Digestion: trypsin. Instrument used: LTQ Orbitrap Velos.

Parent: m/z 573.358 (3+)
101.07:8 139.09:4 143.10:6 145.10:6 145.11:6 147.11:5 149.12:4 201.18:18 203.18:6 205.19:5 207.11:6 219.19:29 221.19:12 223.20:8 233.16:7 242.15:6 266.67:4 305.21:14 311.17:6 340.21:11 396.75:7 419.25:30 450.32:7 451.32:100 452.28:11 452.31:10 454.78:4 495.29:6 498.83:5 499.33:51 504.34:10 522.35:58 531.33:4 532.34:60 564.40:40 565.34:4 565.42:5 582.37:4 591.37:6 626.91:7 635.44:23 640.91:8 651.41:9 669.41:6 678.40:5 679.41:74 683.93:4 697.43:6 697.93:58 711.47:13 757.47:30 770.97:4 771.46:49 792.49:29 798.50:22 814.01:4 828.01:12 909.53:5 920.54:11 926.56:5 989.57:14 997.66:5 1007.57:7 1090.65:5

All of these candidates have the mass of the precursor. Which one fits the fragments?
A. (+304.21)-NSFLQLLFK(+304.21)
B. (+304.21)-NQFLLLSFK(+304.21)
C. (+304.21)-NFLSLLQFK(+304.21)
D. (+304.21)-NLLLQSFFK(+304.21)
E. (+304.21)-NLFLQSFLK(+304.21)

E, (+304.21)-NLFLQSFLK(+304.21). Match counts for b and y ions: 4 for A, 4 for B, 3 for C, 3 for D and 11 for E.

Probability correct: 0.90
Assignments: 451.32 = y1; 679.41 = b3; 532.34 = b2; 564.40 = y2; 419.25 = b1; 792.49 = b4; 798.50 = y4; 305.21 = whole tag; 989.57 = b6-H2O; 711.47 = y3; 920.54 = b5; 504.34 = a2; 651.41 = a3; 101.07 = Imm-Q; 1007.57 = b6; 242.15 = int. LQ; 909.53 = y5-NH3; 926.56 = y5; 454.78 = y5-H2O 2+